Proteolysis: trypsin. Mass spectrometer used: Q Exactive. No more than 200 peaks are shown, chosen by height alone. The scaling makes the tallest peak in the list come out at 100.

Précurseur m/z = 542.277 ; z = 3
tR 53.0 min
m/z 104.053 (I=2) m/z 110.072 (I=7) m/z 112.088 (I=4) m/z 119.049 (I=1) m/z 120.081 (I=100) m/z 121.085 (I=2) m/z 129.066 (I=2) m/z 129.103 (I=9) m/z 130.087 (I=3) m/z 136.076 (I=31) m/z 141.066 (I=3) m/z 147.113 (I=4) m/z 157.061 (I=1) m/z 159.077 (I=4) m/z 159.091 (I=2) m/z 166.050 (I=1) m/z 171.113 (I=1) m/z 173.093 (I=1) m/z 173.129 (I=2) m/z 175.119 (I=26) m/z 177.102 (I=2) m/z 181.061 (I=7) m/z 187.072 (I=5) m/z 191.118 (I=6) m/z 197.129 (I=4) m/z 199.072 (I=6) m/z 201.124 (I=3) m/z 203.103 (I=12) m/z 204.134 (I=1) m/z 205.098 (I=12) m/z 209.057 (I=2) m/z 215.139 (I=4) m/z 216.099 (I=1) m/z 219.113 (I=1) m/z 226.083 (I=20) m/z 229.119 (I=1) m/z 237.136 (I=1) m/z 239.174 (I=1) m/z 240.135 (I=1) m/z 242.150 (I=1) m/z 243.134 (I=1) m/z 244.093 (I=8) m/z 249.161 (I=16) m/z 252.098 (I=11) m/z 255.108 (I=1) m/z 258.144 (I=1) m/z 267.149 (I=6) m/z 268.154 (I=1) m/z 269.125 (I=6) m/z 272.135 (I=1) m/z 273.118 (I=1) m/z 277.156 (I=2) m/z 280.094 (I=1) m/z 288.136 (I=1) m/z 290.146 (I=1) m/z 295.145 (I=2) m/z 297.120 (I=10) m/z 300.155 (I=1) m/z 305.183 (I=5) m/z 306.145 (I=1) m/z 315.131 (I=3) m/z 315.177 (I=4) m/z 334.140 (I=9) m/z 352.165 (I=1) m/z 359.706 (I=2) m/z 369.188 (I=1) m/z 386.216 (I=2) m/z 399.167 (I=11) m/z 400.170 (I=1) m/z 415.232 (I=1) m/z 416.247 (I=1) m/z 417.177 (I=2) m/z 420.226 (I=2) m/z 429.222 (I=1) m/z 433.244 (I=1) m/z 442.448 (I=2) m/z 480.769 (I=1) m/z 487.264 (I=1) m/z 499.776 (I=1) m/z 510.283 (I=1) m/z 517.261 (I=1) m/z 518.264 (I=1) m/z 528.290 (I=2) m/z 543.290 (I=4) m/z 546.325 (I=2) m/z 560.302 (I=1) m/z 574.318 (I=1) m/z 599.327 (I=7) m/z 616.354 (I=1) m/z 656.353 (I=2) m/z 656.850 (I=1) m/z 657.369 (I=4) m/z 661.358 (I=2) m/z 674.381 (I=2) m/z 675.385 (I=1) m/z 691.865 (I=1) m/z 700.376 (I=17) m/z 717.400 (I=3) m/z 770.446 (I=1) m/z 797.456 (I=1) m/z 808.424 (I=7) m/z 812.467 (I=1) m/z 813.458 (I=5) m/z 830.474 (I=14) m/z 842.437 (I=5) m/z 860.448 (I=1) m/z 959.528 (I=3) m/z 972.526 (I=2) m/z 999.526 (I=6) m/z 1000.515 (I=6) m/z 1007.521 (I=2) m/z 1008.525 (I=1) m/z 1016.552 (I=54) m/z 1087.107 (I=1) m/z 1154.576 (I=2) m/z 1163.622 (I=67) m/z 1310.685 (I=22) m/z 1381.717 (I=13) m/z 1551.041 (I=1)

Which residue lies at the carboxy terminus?
Arginine, symbol R.

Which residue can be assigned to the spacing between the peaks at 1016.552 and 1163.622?
They sit 147.070 apart, and that matches phenylalanine (F) (residue mass 147.068).

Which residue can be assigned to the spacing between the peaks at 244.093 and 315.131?
Observed difference: 71.038. Matching residue: alanine (A). Residue mass: 71.037.

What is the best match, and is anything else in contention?
ENAFFGEITAVRDR
Confidence in the match: 99%
Close rivals: none

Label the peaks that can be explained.
175.119 = y1, 290.146 = y2, 616.354 = y5, 717.400 = y6, 959.528 = y8, 1016.552 = y9, 1163.622 = y10, 1310.685 = y11, 1381.717 = y12, 244.093 = b2, 315.131 = b3, 272.135 = y2-H2O, 273.118 = y2-NH3, 429.222 = y3-NH3, 528.290 = y4-NH3, 599.327 = y5-NH3, 700.376 = y6-NH3, 812.467 = y7-H2O, 813.458 = y7-NH3, 999.526 = y9-NH3, 499.776 = y9-H2O++, 226.083 = b2-H2O, 297.120 = b3-H2O, 216.099 = a2, 159.077 = GE-CO internal, 171.113 = AV internal, 173.093 = TA internal, 177.102 = FG-CO internal, 187.072 = GE internal, 191.118 = AF-CO internal, 197.129 = IT-H2O internal, 205.098 = FG internal, 215.139 = IT internal, 219.113 = AF internal, 243.134 = EI internal, 267.149 = FF-CO internal, 295.145 = FF internal, 300.155 = GEI internal, 334.140 = FGE internal, 352.165 = FFG internal, 112.088 = imm(R-NH3), 120.081 = imm(F), 121.085 = imm(F) M+1, 268.154 = FF-CO internal M+1

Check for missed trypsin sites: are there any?
Cleavage did not occur after R12; the total is 1.

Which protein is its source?
V-type ATP synthase beta chain (atpB, A0A0B7GQB5, Treponema phagedenis), residues 23 to 36.